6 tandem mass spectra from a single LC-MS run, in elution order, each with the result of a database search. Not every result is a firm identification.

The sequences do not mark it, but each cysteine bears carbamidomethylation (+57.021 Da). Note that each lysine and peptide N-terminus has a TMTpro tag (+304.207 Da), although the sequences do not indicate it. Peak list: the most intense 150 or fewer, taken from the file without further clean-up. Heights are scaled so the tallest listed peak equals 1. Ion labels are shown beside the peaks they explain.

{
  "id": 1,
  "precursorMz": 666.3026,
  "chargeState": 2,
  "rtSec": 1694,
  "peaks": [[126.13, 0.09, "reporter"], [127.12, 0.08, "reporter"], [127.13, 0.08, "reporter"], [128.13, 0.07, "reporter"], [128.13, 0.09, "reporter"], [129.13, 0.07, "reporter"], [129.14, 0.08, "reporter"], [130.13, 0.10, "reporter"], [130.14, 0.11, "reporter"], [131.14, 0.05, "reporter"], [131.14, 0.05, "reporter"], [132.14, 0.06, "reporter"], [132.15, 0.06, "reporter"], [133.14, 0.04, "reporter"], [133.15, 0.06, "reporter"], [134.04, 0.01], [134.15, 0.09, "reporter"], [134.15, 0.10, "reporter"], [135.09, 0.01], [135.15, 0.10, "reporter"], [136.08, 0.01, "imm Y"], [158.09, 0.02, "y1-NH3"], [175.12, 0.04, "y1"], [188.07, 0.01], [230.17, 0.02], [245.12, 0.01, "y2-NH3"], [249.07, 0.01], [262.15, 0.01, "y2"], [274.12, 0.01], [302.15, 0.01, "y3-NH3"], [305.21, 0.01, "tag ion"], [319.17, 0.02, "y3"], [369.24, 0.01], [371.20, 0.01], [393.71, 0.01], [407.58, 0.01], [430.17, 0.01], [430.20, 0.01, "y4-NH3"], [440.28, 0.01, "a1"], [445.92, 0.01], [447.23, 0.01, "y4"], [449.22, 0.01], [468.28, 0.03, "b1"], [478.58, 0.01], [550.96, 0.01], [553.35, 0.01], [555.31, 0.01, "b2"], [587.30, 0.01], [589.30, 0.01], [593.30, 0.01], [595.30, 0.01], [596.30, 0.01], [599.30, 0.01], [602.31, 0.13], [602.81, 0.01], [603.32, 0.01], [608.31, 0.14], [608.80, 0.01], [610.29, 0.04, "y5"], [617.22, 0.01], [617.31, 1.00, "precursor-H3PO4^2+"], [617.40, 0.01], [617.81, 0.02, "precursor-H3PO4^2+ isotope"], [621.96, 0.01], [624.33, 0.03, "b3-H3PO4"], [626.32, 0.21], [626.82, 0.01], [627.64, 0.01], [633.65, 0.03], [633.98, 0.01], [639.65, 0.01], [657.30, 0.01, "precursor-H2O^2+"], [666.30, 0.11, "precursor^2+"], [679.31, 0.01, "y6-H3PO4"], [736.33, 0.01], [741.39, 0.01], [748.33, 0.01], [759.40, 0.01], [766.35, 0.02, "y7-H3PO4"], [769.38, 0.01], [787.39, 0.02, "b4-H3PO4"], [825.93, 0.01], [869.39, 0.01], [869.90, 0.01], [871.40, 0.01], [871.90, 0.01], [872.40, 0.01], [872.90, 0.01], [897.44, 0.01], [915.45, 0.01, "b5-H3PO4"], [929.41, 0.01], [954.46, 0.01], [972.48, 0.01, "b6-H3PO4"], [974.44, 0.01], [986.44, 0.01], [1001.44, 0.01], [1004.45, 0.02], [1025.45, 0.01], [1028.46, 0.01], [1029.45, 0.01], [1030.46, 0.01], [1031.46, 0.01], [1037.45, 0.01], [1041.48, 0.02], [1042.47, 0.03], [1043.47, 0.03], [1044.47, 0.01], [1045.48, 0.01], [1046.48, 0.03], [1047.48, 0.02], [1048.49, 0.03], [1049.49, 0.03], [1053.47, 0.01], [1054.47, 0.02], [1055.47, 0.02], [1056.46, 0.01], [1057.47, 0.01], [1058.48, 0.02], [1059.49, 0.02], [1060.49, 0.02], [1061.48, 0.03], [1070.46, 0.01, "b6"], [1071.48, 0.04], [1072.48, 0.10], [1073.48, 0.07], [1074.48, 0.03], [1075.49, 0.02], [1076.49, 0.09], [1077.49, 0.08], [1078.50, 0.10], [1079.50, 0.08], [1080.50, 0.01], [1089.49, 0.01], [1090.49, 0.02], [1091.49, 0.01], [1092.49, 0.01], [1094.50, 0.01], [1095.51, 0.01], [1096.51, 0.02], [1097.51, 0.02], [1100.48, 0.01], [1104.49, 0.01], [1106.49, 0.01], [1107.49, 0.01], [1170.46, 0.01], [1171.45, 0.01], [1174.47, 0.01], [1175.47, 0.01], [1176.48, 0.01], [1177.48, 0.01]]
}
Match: YSS[Phospho]YQGSR
Conf.: tentative
Could also be: YS[Phospho]SYQGSR (tentative)
Localization is not certain.

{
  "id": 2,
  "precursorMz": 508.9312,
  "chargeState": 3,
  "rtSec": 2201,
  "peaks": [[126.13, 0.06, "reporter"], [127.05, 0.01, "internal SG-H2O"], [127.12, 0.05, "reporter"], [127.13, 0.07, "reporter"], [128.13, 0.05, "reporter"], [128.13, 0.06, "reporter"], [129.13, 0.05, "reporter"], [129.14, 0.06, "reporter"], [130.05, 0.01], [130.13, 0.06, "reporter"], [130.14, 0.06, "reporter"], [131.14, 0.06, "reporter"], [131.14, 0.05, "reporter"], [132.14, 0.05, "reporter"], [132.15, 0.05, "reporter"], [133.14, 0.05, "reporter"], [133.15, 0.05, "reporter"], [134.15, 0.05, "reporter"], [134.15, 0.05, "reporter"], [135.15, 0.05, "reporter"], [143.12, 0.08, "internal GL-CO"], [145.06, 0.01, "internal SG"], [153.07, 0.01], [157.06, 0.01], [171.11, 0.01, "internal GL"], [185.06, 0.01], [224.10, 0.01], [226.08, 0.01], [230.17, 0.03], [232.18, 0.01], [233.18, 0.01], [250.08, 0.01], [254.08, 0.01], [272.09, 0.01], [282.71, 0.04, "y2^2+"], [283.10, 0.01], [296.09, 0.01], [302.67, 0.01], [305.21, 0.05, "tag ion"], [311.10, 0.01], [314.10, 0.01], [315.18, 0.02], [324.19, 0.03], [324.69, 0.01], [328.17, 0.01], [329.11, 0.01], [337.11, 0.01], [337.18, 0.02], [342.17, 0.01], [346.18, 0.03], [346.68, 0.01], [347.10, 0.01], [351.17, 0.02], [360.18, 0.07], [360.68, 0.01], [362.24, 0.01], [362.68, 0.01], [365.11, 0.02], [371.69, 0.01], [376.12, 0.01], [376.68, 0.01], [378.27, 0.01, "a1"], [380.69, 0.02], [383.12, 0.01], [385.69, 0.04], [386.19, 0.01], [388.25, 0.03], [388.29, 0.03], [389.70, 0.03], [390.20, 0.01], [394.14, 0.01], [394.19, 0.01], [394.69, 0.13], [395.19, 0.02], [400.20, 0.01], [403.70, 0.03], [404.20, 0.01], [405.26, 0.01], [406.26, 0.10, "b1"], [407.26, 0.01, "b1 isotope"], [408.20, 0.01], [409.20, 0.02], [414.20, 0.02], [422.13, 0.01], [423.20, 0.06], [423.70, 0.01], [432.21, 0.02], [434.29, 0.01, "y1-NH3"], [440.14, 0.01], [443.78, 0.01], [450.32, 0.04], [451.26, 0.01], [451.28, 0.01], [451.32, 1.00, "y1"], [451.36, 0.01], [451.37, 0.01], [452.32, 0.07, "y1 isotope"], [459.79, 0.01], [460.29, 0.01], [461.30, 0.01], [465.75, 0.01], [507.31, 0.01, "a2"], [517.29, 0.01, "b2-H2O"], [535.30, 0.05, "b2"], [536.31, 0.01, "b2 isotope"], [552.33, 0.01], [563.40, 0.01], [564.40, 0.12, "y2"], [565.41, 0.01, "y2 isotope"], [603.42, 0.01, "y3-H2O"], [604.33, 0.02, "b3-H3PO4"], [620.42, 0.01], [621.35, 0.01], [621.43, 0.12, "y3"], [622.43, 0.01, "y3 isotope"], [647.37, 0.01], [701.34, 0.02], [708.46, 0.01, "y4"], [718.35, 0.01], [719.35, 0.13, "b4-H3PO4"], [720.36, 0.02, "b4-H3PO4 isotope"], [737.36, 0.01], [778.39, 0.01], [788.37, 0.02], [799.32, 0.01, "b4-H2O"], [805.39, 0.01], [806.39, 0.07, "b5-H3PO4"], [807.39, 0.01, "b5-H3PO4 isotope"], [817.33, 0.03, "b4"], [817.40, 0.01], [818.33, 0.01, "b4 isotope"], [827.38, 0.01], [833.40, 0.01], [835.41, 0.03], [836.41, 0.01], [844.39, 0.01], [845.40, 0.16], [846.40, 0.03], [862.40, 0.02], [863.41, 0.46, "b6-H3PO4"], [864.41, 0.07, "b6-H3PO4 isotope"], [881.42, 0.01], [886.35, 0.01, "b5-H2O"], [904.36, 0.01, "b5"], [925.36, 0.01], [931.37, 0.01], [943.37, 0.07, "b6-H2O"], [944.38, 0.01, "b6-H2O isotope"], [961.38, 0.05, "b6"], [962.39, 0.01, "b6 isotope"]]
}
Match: TES[Phospho]DSGLK
Conf.: firm
Could also be: none close
Chemical formula: C49[13C]14H108N11[15N]4O25P
Intensity explained: 72%

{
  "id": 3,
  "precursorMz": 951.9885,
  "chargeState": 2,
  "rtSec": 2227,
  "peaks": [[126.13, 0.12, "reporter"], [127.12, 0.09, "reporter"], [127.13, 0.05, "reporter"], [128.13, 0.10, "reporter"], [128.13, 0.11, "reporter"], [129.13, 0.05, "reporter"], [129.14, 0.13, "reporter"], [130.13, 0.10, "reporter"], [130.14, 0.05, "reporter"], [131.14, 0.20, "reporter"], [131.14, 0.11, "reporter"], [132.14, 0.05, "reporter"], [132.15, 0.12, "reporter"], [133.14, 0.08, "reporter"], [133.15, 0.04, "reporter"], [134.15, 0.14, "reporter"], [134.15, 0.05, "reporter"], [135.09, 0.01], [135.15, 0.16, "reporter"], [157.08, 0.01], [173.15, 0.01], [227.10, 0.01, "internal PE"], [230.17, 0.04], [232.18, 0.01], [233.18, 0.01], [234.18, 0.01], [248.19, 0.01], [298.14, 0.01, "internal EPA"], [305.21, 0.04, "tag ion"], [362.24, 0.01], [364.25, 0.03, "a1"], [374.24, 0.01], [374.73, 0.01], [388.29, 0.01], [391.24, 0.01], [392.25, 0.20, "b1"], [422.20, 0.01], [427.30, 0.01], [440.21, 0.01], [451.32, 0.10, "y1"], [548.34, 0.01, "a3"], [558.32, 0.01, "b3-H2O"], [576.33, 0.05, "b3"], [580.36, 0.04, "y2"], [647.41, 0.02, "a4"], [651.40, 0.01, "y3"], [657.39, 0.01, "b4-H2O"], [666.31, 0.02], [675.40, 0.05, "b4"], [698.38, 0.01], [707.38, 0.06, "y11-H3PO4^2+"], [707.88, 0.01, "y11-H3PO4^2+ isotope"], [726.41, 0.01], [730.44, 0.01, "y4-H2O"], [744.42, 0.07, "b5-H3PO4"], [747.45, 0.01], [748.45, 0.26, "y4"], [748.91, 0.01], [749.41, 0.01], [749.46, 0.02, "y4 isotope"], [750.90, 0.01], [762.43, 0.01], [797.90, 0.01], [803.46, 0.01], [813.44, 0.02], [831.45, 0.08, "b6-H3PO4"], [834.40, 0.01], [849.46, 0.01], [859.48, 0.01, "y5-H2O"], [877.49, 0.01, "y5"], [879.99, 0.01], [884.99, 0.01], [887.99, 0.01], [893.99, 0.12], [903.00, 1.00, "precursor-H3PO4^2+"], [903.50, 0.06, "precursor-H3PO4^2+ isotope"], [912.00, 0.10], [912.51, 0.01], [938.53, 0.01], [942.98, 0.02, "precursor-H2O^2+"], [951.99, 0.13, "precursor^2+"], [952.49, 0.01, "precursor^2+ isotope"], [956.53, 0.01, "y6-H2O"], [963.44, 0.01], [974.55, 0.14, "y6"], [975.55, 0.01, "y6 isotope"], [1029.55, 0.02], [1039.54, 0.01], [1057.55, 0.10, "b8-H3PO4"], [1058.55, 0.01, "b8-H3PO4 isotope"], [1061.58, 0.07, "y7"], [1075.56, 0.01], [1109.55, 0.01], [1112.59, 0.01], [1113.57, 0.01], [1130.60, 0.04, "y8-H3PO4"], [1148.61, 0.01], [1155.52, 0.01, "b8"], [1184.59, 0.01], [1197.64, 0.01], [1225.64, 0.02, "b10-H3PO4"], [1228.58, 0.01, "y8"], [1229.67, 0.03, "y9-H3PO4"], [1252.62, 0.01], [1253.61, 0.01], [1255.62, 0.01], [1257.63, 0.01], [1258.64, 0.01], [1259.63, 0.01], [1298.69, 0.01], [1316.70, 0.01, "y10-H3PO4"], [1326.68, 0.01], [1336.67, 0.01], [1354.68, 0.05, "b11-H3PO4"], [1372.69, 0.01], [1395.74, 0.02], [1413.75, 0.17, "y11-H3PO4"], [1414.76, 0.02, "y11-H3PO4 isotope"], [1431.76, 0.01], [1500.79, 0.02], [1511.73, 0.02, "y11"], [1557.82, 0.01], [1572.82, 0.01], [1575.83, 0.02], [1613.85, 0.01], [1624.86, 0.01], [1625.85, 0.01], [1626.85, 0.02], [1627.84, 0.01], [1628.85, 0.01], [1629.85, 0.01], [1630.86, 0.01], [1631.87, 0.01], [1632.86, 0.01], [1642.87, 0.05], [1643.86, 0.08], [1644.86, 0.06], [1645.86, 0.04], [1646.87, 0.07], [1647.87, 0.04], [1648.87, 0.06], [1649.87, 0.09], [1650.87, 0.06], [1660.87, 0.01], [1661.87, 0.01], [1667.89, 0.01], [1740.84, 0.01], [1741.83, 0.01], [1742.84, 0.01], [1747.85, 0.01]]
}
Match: SPSVS[Phospho]SPEPAEK
Conf.: good
Could also be: SPSVSS[Phospho]PEPAEK (speculative)
Localization is not certain.
Chemical formula: C67[13C]14H134N15[15N]4O30P
Intensity explained: 76%

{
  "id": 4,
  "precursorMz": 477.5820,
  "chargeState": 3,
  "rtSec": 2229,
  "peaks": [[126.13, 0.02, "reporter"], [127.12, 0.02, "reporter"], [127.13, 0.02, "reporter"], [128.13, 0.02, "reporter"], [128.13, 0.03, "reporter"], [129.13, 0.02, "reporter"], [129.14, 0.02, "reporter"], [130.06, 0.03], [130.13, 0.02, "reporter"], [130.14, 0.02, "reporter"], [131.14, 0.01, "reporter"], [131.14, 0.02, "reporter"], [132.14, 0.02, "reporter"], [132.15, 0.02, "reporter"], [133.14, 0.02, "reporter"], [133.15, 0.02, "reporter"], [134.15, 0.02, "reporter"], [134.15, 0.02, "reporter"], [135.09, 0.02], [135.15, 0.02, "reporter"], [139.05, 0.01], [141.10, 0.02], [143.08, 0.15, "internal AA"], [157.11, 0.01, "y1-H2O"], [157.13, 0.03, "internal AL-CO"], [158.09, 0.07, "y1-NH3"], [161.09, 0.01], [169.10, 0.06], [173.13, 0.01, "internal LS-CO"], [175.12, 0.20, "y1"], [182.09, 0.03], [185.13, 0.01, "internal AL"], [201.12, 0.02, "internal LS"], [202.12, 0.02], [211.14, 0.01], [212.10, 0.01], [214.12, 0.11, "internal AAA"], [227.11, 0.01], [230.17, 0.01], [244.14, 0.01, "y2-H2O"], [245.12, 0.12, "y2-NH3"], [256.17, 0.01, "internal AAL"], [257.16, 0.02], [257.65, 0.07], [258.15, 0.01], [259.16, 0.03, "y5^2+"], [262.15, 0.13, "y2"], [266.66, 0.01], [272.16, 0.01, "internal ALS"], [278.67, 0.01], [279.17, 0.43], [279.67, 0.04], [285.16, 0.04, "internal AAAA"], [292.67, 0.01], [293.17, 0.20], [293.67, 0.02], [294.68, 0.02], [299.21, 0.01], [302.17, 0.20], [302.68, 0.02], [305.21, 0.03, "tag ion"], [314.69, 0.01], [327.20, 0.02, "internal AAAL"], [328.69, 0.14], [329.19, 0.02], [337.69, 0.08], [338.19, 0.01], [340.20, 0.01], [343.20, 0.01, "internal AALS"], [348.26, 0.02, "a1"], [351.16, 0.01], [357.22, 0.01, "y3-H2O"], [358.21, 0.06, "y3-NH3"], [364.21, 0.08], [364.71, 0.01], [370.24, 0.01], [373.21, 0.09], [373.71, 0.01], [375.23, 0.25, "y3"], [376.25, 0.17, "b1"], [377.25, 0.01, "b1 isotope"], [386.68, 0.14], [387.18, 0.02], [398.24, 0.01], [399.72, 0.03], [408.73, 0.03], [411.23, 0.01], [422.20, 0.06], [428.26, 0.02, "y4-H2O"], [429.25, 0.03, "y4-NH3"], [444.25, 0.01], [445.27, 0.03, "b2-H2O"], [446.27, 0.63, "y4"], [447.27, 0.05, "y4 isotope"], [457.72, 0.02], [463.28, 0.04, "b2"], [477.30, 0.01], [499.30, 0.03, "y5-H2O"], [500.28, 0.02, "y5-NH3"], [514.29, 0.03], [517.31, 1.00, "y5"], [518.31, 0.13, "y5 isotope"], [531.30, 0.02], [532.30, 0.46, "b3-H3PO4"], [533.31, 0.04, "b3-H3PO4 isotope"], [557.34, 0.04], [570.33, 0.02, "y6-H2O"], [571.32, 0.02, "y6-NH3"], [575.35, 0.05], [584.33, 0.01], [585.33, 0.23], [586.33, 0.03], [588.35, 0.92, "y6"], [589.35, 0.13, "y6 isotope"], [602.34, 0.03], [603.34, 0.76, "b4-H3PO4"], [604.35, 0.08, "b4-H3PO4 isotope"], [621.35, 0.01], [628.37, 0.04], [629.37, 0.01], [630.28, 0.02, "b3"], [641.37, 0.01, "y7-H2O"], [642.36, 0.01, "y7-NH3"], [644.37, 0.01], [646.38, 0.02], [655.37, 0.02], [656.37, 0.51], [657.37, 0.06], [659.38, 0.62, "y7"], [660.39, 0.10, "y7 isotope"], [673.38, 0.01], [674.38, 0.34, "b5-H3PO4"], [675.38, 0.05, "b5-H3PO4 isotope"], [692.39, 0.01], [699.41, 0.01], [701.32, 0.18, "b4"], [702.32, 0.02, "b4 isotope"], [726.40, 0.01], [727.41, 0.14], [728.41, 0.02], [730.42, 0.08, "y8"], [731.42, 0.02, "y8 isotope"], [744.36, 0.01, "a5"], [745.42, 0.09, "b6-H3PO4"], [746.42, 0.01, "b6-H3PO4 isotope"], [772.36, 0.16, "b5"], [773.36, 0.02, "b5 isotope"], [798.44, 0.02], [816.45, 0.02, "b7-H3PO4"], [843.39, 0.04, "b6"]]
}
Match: ASS[Phospho]AAAAAALSR
Conf.: good
Could also be: AS[Phospho]SAAAAAALSR (speculative)
Localization is not certain.
Chemical formula: C50[13C]7H101N16[15N]2O22P
Intensity explained: 70%

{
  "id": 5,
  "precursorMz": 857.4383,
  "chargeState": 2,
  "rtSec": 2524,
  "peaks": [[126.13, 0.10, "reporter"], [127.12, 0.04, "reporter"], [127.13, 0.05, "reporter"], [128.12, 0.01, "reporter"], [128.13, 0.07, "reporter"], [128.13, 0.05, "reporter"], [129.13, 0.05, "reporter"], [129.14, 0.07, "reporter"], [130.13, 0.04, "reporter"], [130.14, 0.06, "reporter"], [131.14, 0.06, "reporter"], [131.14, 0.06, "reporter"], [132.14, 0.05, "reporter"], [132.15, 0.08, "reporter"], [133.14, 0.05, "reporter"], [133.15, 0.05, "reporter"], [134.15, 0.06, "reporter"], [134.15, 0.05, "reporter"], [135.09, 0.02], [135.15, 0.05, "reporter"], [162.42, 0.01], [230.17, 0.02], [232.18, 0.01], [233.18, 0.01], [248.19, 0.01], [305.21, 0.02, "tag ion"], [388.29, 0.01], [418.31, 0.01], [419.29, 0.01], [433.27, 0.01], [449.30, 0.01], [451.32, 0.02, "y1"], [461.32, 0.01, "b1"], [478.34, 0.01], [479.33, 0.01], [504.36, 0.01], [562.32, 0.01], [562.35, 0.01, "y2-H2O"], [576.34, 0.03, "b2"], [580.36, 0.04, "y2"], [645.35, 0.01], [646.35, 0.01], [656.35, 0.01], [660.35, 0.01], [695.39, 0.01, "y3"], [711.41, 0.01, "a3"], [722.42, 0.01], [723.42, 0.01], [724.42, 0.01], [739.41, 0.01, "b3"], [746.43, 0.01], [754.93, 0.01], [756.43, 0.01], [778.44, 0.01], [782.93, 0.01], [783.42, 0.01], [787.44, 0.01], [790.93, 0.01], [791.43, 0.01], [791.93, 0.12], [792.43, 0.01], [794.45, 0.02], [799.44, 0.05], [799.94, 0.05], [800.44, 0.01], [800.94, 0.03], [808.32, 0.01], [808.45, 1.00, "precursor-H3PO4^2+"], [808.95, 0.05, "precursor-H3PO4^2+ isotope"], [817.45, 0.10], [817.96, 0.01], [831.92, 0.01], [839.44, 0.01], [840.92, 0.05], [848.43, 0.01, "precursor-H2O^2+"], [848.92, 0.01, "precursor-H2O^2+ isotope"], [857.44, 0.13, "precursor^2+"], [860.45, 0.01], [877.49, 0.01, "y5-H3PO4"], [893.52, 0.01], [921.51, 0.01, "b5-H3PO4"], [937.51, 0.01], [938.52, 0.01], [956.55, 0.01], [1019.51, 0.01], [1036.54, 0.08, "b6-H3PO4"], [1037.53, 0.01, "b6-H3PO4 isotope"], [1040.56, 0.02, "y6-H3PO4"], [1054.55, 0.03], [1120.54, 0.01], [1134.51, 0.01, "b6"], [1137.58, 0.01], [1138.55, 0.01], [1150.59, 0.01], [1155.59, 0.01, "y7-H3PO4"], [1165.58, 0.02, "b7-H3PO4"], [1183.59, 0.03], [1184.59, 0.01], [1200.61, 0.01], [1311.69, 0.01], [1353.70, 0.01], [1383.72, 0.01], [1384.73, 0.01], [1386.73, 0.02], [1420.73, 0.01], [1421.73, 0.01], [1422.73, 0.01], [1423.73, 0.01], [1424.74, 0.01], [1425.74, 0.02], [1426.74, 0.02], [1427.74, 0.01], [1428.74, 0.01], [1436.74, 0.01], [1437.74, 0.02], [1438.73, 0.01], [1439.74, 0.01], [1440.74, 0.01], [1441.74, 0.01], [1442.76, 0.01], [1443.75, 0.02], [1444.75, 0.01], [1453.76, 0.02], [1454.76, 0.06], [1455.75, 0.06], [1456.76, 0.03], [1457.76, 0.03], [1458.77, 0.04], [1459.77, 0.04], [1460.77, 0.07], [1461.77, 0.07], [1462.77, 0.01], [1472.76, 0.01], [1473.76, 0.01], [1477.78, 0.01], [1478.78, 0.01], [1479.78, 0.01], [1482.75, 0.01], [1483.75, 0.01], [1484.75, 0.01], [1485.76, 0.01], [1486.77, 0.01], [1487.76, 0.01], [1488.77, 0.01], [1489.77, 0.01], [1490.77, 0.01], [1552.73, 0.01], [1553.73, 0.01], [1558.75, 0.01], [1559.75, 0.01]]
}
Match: RDYS[Phospho]IDEK
Conf.: firm
Could also be: none close
Chemical formula: C59[13C]14H119N14[15N]4O26P
Intensity explained: 62%

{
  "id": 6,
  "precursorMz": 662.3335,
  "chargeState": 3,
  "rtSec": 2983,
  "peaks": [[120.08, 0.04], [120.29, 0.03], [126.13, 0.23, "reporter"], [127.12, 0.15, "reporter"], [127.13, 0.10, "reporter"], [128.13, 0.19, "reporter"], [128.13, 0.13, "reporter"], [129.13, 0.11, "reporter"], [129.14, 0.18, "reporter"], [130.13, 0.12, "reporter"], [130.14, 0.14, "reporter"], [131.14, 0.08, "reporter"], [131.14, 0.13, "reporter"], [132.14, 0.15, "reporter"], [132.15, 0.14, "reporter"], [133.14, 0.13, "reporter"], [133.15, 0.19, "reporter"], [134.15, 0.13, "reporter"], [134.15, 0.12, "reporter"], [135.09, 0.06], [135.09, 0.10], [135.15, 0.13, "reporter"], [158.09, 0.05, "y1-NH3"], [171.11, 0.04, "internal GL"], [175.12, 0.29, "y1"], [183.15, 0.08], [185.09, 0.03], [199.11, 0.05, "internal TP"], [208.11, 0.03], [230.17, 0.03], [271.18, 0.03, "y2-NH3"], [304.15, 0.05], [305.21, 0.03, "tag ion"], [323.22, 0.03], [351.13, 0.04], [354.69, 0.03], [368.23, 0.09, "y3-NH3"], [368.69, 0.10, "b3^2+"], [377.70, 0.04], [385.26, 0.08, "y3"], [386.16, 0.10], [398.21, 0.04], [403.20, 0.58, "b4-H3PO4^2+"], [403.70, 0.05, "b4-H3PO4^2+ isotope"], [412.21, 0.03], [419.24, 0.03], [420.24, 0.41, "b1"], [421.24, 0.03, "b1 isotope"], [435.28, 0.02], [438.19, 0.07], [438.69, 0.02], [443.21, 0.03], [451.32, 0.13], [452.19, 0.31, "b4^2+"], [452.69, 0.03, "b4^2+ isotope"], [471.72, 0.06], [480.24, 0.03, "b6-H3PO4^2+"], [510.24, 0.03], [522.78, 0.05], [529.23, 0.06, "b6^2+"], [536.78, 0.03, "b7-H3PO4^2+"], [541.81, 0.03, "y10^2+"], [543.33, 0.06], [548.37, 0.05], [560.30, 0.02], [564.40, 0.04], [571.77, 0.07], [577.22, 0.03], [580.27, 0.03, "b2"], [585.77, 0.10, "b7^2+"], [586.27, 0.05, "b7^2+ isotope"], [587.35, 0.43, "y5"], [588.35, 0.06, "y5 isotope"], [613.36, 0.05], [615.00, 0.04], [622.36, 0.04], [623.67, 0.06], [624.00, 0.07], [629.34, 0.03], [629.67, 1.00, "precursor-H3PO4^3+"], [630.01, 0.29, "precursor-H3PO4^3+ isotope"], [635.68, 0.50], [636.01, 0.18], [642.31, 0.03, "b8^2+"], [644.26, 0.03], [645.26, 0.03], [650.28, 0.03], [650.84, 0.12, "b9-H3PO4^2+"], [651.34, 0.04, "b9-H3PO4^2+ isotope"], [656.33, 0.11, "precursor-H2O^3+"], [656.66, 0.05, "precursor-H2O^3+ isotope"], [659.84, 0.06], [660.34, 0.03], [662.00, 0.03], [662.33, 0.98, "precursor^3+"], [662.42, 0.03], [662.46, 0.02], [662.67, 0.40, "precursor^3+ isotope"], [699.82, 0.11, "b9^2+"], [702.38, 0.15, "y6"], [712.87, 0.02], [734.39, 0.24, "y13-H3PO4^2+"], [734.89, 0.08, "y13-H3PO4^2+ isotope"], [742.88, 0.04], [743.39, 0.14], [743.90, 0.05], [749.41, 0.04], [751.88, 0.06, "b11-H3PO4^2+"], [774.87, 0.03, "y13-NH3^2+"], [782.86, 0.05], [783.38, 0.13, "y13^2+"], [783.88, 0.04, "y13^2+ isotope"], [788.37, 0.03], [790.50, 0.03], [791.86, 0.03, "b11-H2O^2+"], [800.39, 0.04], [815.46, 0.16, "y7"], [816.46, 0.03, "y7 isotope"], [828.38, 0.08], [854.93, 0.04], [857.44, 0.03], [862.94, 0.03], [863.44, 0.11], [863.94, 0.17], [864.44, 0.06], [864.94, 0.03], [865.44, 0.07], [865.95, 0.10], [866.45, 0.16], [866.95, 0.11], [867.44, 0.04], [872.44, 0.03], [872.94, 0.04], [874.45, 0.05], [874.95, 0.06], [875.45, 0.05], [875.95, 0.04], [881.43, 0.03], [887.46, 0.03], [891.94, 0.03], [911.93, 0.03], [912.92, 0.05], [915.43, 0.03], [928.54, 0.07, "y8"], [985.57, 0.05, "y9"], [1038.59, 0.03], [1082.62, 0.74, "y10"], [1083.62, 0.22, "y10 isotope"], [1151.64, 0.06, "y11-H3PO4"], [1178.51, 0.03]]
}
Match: DCRS[Phospho]PGLLDTTPIR
Conf.: firm
Could also be: none close
Chemical formula: C74[13C]7H139N22[15N]2O29PS
Intensity explained: 70%

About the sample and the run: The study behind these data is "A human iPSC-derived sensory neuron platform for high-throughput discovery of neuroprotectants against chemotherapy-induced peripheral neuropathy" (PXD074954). The sample derives from Homo sapiens. Sample conditions: run type: fraction series; extract: Fe-NTA phosphopeptide enrichment; fraction: 23. The proteins had been digested by trypsin. The instrument was Orbitrap Ascend, and the fragmentation method was HCD.